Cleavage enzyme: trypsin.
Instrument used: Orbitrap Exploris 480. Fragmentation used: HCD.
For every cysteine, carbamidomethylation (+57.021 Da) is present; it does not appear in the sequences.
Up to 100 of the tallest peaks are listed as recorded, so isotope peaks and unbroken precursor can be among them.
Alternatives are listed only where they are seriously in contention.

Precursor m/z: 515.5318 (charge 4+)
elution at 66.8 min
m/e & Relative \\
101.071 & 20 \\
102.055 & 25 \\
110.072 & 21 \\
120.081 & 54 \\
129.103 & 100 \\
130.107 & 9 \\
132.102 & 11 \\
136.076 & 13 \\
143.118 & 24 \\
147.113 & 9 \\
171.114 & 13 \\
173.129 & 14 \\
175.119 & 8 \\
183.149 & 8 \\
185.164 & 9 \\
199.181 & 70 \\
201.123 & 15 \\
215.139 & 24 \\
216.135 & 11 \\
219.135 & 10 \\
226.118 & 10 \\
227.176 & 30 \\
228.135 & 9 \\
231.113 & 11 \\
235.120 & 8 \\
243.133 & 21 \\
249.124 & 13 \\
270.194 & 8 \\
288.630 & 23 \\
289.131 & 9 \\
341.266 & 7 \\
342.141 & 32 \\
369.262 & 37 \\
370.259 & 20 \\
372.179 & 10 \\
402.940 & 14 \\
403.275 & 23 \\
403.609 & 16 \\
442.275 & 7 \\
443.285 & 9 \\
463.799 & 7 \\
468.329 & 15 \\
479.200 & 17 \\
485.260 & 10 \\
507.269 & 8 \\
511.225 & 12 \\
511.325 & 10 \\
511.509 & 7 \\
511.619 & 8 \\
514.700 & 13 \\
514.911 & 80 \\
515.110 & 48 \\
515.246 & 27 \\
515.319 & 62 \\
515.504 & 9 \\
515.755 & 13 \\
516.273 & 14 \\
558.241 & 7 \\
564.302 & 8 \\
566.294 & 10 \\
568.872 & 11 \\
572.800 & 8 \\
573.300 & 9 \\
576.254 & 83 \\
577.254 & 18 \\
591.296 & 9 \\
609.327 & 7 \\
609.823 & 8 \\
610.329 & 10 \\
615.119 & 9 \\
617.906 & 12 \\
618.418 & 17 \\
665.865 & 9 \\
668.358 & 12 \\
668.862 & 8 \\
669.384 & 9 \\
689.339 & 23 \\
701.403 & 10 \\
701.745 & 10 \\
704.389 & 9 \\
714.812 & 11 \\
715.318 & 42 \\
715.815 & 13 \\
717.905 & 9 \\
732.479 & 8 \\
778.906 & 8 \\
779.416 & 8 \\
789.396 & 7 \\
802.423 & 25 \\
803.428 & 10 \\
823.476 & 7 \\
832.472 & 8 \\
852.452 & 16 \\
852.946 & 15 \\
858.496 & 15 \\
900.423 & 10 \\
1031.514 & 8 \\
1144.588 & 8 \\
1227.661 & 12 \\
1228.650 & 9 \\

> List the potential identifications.
ILEFNSKPNTLLLPHHAD, 99%

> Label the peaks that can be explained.
y3 342.141, y4 479.200, y5 576.254, y5++ 288.630, y6 689.339, y7 802.423, y11 1227.661, y14++ 778.906, y15++ 852.452, b2 227.176, b7 832.472, b10 1144.588, b10++ 572.800, y5-H2O 558.241, y12-H2O++ 669.384, b10-NH3++ 564.302, a2 199.181, PHH internal 372.179, LPHH internal 485.260, immonium E 102.055, immonium H 110.072, immonium F 120.081, y5++ M+1 289.131, b10++ M+1 573.300, y5 M+1 577.254, y7 M+1 803.428, y15++ M+1 852.946

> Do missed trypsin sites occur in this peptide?
Count: 0.

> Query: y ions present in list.
y3, y4, y5, y6, y7, y11, y14 and y15.

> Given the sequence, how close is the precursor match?
Computed m/z 515.5297, giving +4.0 ppm error.

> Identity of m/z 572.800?
m/z 572.800 is due to b10++, that is, the first 10 residues (ILEFNSKPNT), charge 2+.